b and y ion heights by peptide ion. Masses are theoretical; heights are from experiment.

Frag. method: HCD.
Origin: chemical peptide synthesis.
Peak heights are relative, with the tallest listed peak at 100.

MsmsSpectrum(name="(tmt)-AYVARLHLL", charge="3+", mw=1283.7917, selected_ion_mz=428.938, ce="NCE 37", peakList=[(395.742, 100, "b5^2"), (520.814, 92, "b7^2"), (452.284, 26, "b6^2"), (563.339, 26, "b3"), (464.271, 25, "b2"), (301.207, 18, "b1"), (634.376, 10, "b4"), (132.102, 9, "y1"), (245.186, 6, "y2"), (903.561, 6, "b6"), (382.245, 4, "y3"), (577.356, 3, "b8^2"), (722.467, 2, "y6"), (790.477, 2, "b5")])

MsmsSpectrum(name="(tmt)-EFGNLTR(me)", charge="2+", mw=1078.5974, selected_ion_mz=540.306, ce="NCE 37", peakList=[(189.135, 100, "y1"), (677.346, 34, "b4"), (359.213, 32, "b1"), (721.399, 14, "y6"), (790.430, 13, "b5"), (563.303, 9, "b3"), (506.281, 8, "b2"), (891.477, 8, "b6"), (290.182, 6, "y2"), (574.331, 6, "y5"), (403.266, 2, "y3"), (517.309, 2, "y4")])

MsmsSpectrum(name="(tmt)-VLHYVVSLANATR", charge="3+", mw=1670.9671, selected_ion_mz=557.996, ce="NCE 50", peakList=[(442.323, 100, "b2"), (329.239, 63, "b1"), (579.382, 34, "b3"), (290.194, 21, "b3^2"), (175.119, 15, "y1"), (732.400, 7, "y7"), (532.284, 6, "y5"), (371.726, 4, "b4^2"), (831.468, 4, "y8"), (347.204, 3, "y3"), (461.247, 3, "y4"), (645.368, 3, "y6"), (276.167, 2, "y2"), (742.445, 1, "b4"), (930.537, 1, "y9")])

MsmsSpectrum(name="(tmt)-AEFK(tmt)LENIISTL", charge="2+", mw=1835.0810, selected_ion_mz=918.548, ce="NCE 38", peakList=[(645.877, 100, "b7^2"), (702.419, 64, "b8^2"), (758.961, 31, "b9^2"), (588.855, 21, "b6^2"), (802.477, 13, "b10^2"), (430.250, 6, "b2"), (233.150, 4, "y2"), (301.207, 4, "b1"), (1290.746, 4, "b7"), (577.318, 2, "b3"), (853.000, 2, "b11^2"), (934.576, 2, "b4"), (1047.660, 2, "b5"), (1176.703, 2, "b6"), (1403.830, 2, "b8")])

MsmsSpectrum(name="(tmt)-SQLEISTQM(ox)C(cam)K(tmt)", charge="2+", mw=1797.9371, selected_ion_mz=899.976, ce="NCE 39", peakList=[(687.387, 100, "b4"), (445.261, 65, "b2"), (376.276, 44, "y1"), (317.202, 41, "b1"), (800.472, 38, "b5"), (558.345, 37, "b3"), (536.306, 31, "y2"), (887.504, 17, "b6"), (988.551, 8, "b7"), (1116.610, 8, "b8"), (999.480, 4, "y6"), (683.342, 3, "y3"), (912.448, 2, "y5"), (811.400, 1, "y4"), (1112.564, 1, "y7")])

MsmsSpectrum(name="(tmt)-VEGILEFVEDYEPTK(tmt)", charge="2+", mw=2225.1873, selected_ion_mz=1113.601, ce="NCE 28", peakList=[(574.376, 100, "y3"), (866.482, 47, "y5"), (628.387, 28, "b4"), (458.281, 27, "b2"), (870.513, 25, "b6"), (329.239, 22, "b1"), (741.471, 22, "b5"), (376.276, 18, "y1"), (1017.582, 18, "b7"), (1110.552, 18, "y7"), (1360.720, 18, "b10"), (1116.650, 15, "b8"), (703.419, 13, "y4"), (981.509, 13, "y6"), (1652.826, 10, "b12"), (1209.620, 9, "y8"), (1245.693, 8, "b9"), (515.303, 7, "b3"), (1356.688, 7, "y9"), (1485.731, 6, "y10"), (1598.815, 5, "y11"), (477.323, 3, "y2"), (1523.783, 3, "b11")])

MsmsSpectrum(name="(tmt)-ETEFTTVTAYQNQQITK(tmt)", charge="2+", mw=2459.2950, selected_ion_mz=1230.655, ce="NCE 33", peakList=[(376.276, 100, "y1"), (477.323, 99, "y2"), (1037.535, 83, "b7"), (589.303, 69, "b3"), (736.371, 67, "b4"), (1423.774, 64, "y10"), (938.467, 62, "b6"), (837.419, 60, "b5"), (590.407, 57, "y3"), (960.568, 52, "y6"), (1251.689, 47, "y8"), (359.213, 46, "b1"), (1138.583, 45, "b8"), (1088.626, 38, "y7"), (718.466, 36, "y4"), (1209.620, 36, "b9"), (1322.727, 30, "y9"), (846.525, 29, "y5"), (460.260, 20, "b2"), (1372.683, 18, "b10"), (1623.890, 15, "y12"), (1522.843, 9, "y11"), (1724.938, 9, "y13"), (1500.742, 8, "b11"), (1742.844, 5, "b13")])

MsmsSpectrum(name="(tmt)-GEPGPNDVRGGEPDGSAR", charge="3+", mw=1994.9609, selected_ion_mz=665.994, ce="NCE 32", peakList=[(550.776, 100, "y11^2"), (390.210, 27, "y4"), (896.431, 19, "b7"), (416.234, 15, "b2"), (803.887, 15, "b14^2"), (697.847, 12, "b12^2"), (602.289, 8, "y6"), (790.874, 8, "y16^2"), (175.119, 4, "y1")])

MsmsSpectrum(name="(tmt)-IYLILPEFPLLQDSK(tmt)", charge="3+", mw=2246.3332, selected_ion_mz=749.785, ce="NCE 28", peakList=[(845.570, 100, "b5"), (706.393, 58, "y4"), (732.486, 43, "b4"), (515.311, 40, "y7^2"), (1029.614, 38, "y7"), (578.335, 37, "y3"), (1071.665, 33, "b7"), (1218.734, 31, "b8"), (463.308, 29, "y2"), (819.477, 24, "y5"), (376.276, 17, "y1"), (619.402, 13, "b3"), (588.845, 12, "y8^2"), (932.561, 10, "y6"), (701.893, 6, "y10^2"), (1402.778, 5, "y10"), (506.318, 4, "b2"), (1428.870, 4, "b10"), (343.254, 3, "b1"), (353.700, 3, "y4^2"), (410.242, 3, "y5^2"), (1176.683, 3, "y8")])

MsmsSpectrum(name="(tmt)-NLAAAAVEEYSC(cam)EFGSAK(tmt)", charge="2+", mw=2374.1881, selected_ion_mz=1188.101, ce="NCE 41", peakList=[(344.213, 100, "b1"), (528.334, 88, "b3"), (457.297, 71, "b2"), (599.371, 69, "b4"), (670.409, 59, "b5"), (741.446, 45, "b6"), (376.276, 36, "y1"), (591.366, 28, "y4"), (447.313, 21, "y2"), (738.435, 17, "y5"), (534.345, 14, "y3"), (840.514, 14, "b7"), (969.557, 8, "b8"), (867.477, 7, "y6"), (1098.599, 6, "b9"), (1114.540, 5, "y8"), (1027.508, 3, "y7"), (1277.603, 2, "y9"), (1406.646, 2, "y10")])

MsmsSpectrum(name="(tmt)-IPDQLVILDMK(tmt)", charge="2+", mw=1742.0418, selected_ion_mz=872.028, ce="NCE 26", peakList=[(343.254, 100, "b1"), (1400.802, 85, "y10"), (507.316, 45, "y2"), (555.334, 36, "b3"), (1236.740, 27, "b9"), (1188.722, 23, "y8"), (376.276, 15, "y1"), (848.511, 12, "y5"), (700.905, 11, "y10^2"), (735.427, 11, "y4"), (947.580, 9, "y6"), (622.343, 8, "y3"), (895.545, 8, "b6"), (1008.629, 7, "b7"), (796.477, 6, "b5"), (1367.781, 5, "b10"), (683.393, 4, "b4"), (1060.664, 4, "y7"), (1121.713, 4, "b8")])

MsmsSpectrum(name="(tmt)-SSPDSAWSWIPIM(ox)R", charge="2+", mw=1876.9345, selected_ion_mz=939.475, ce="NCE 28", peakList=[(616.314, 100, "b4"), (404.234, 58, "b2"), (532.291, 56, "y4"), (317.202, 30, "b1"), (1346.658, 28, "b10"), (175.119, 27, "y1"), (774.383, 18, "b6"), (1262.635, 16, "y10"), (918.487, 13, "y7"), (960.462, 12, "b7"), (1233.574, 9, "b9"), (645.375, 8, "y5"), (703.346, 8, "b5"), (1047.495, 7, "b8"), (1474.715, 7, "y12"), (1104.566, 6, "y8"), (831.455, 5, "y6"), (322.154, 3, "y2"), (435.238, 2, "y3"), (1175.603, 2, "y9"), (1561.747, 2, "y13")])

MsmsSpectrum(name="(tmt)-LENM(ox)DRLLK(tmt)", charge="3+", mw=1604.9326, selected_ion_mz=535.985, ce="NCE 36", peakList=[(379.776, 100, "y4^2"), (376.276, 83, "y1"), (489.360, 79, "y2"), (602.444, 58, "y3"), (472.297, 38, "b2"), (586.340, 29, "b3"), (437.290, 25, "y5^2"), (343.254, 21, "b1"), (502.755, 8, "b6^2"), (567.829, 8, "y7^2"), (848.402, 8, "b5"), (632.350, 4, "y8^2"), (733.375, 4, "b4")])

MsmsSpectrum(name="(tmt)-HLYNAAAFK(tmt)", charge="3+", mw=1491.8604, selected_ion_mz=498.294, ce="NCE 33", peakList=[(379.213, 100, "b4^2"), (414.732, 62, "b5^2"), (594.381, 50, "y3"), (523.344, 47, "y2"), (376.276, 36, "y1"), (480.313, 29, "b2"), (367.229, 22, "b1"), (665.418, 21, "y4"), (643.377, 12, "b3"), (322.192, 10, "b3^2"), (757.419, 10, "b4"), (450.250, 7, "b6^2"), (736.456, 6, "y5"), (828.457, 5, "b5"), (262.176, 4, "y2^2"), (899.494, 3, "b6"), (240.660, 2, "b2^2"), (850.498, 2, "y6"), (970.531, 2, "b7")])